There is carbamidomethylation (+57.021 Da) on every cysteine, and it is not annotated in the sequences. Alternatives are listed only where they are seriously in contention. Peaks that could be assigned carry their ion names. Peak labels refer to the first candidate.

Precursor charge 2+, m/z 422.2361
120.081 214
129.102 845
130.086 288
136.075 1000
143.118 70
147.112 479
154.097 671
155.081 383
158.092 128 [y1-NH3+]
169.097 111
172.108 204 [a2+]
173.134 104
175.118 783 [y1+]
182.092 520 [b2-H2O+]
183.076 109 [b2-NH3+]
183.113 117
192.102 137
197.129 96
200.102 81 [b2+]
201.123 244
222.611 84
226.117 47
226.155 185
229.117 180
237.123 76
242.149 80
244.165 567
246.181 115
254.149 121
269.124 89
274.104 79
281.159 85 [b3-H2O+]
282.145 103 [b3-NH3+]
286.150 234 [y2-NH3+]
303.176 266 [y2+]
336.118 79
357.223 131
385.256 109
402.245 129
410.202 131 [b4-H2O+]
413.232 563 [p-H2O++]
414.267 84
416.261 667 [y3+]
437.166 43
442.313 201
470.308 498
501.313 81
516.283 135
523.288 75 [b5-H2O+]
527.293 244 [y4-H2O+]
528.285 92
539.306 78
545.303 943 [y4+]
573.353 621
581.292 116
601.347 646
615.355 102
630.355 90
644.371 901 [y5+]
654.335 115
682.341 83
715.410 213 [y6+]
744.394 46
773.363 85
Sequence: QAVELQR [99%]
Modifications: none | Molecular formula: C35H62N12O12 | Theoretical neutral mass: 842.4610 Da | Matched intensity: 39% | Bond coverage: 6 of 6 | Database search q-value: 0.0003 | Source protein: WD repeat-containing protein 26 (Wdr26, Q8C6G8) | Location: 287-293 | Taxon: Mus musculus | Precursor neutral mass: 842.458 Da | Order not shown by the fragments: none

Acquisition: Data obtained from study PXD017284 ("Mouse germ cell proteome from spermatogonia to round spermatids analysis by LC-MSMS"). The sample analysed here came from Mus musculus. Proteomic profiling of mouse male germ cells isolated at nine sub-stages of spermatogenesis, from spermatogonia through meiosis to round spermatids. Each sample's peptides were split into five high-pH fractions and each fraction was analysed three times. Conditions of this sample: material: male germ cells; time: round spermatids; fraction: fraction 1. The protease used was trypsin. Instrument: Q Exactive HF (fragmentation by HCD).